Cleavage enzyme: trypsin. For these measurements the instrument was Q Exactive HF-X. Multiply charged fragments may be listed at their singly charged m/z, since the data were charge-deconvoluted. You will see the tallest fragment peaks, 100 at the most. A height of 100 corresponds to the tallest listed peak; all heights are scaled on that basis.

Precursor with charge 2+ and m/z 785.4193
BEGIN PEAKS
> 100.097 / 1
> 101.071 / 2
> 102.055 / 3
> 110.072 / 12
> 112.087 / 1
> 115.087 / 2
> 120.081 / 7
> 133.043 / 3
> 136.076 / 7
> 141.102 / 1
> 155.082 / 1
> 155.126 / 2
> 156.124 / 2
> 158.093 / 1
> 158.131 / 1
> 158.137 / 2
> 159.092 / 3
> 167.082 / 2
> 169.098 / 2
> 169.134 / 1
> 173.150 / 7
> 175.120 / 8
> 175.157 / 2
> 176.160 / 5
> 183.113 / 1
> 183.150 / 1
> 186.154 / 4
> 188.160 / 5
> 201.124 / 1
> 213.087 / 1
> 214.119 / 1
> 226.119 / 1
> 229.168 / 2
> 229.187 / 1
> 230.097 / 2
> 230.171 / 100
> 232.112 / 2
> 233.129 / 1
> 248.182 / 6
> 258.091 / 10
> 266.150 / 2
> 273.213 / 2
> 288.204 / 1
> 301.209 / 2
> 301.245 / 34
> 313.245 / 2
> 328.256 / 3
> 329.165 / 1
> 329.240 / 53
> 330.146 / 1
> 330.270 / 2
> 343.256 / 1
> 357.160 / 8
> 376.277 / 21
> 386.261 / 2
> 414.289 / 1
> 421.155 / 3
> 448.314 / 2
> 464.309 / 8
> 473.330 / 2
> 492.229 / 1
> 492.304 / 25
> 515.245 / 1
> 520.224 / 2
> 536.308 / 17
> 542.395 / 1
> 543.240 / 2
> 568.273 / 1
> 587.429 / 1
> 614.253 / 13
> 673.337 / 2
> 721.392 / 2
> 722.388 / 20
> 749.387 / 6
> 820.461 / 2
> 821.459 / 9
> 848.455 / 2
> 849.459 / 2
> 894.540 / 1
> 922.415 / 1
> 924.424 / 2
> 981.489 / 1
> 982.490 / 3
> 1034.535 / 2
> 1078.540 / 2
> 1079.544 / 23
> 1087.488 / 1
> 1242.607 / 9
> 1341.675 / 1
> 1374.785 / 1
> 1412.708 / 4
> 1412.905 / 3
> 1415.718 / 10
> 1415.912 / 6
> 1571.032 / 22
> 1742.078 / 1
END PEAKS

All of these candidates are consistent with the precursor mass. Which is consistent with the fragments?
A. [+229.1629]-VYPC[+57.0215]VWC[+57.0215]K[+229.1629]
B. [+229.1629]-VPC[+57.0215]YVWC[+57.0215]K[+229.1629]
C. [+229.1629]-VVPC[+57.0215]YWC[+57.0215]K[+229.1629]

A
For the b and y ions, the match counts are 11 for A, 8 for B and 6 for C.

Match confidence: high, 99%
Peak labels: 376.277 (y1), 536.308 (y2), 722.388 (y3), 821.459 (y4), 981.489 (y5), 1078.540 (y6), 329.240 (b1), 492.304 (b2), 749.387 (b4), 848.455 (b5), 1034.535 (b6), 301.245 (a1), 464.309 (a2), 721.392 (a4), 820.461 (a5), 357.160 (internal-PC[+57.0215]V), 421.155 (internal-YPC[+57.0215]), 520.224 (internal-YPC[+57.0215]V), 543.240 (internal-PC[+57.0215]VW), 133.043 (immonium C(cam)), 136.076 (immonium Y), 159.092 (immonium W), 230.171 (cleaved tag)